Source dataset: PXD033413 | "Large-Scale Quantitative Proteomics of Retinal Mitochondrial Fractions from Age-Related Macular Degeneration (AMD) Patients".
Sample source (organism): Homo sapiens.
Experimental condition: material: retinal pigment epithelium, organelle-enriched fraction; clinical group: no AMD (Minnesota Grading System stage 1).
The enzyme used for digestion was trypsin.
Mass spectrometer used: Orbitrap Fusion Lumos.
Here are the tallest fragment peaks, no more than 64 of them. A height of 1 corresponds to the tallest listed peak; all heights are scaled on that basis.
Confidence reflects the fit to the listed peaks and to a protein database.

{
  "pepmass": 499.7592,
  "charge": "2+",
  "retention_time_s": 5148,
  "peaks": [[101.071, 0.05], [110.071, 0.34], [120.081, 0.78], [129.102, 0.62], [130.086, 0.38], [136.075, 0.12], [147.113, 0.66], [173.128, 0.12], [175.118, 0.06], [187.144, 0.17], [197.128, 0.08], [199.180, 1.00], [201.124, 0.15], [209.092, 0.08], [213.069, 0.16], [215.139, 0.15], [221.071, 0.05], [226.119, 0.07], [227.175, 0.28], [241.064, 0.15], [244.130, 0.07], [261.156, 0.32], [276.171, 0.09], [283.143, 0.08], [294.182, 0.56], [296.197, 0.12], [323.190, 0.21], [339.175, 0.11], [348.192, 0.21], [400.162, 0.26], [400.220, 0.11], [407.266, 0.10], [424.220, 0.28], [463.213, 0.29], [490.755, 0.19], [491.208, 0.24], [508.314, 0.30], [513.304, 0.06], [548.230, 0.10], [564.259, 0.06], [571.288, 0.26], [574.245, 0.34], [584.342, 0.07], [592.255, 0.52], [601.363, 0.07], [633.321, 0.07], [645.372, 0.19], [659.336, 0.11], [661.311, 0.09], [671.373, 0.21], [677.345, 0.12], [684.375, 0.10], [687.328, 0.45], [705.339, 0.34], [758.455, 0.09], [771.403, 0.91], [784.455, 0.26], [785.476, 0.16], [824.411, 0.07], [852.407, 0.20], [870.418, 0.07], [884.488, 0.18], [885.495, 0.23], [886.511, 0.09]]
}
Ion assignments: 120.081: imm(F), 147.113: y1, 129.102: y1-H2O, 294.182: y2, 592.255: b5, 687.328: b6-H2O, 130.086: y1-NH3, 705.339: b6, 110.071: imm(H), 574.245: b5-H2O, 508.314: y4, 463.213: a4, 491.208: b4, 323.190: y5++, 852.407: b7, 645.372: y5, 490.755: precursor-H2O++, 187.144: int TI-CO, 213.069: a2, 215.139: int TI, 241.064: b2, 677.345: a6, 407.266: y3, 276.171: y2-H2O, 758.455: y6, 197.128: int TI-H2O, 824.411: a7, 564.259: a5
Possible sequences: {"C[Pyro-carbamidomethyl]PLHTIFK": "medium"}
Neutral mass: 997.504 Da